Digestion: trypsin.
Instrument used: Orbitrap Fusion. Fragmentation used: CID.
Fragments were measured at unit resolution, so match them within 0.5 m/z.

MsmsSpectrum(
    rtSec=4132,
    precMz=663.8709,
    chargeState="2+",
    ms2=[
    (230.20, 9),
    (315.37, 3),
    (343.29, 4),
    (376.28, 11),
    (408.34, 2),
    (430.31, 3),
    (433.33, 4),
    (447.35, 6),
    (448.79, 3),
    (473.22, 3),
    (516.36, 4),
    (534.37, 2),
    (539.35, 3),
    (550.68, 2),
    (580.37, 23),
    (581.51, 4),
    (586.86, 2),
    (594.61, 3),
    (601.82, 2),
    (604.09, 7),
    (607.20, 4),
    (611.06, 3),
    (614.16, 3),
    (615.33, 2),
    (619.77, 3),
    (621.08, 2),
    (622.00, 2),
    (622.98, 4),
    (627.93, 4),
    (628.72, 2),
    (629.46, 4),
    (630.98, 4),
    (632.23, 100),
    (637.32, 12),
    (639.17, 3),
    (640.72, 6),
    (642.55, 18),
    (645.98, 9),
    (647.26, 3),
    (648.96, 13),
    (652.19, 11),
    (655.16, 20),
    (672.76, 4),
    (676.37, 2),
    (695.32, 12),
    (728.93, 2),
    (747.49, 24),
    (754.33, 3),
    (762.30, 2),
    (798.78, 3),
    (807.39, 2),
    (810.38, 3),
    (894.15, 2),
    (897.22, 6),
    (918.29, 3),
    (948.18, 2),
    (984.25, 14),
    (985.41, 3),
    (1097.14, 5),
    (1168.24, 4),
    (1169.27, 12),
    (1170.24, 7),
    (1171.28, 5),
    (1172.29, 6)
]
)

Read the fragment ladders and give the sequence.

The precursor ion (m/z 663.8709, charge 2+) has a neutral mass of 1325.727 Da.

y series | from C-terminus | start H2O + H+ (19.018):
y1 376.28: +357.26 = K(+229.16)
y2 433.33: +57.05 = G
y3 580.37: +147.04 = F
y4 695.32: +114.95 = D
y5 810.38: +115.06 = D
y7 984.25: +173.87 = maybe S + S
Remainder from the last y ion to MH+: 342.48 = L/I with the terminal +229.16

b ladder, read from the N-terminal end, beginning with a proton (1.007):
b1 343.29: +342.28 = L/I with the terminal +229.16
b2 430.31: +87.02 = S
b4 632.23: +201.92 = a gap that may be A + M, or D + S, or T + T (this step gives no order)
b5 747.49: +115.26 = D
From: last b ion; to: whole peptide (MH+ - H2O); difference: 561.23 = a gap (residues unknown)

Across the two ladders, b 430.31 to the complement of y 810.38: 87.05 = S

Matched peptide: (+229.16)-ISSDDFGK(+229.16). Calculated mass: 1325.723 Da. The ladders do not distinguish L from I.

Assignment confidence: 0.99
Annotation:
m/z 343.29: b1+
m/z 376.28: y1+
m/z 430.31: b2+
m/z 433.33: y2+
m/z 580.37: y3+
m/z 581.51: y3+ isotope
m/z 632.23: b4+
m/z 695.32: y4+
m/z 747.49: b5+
m/z 810.38: y5+
m/z 984.25: y7+
m/z 985.41: y7+ isotope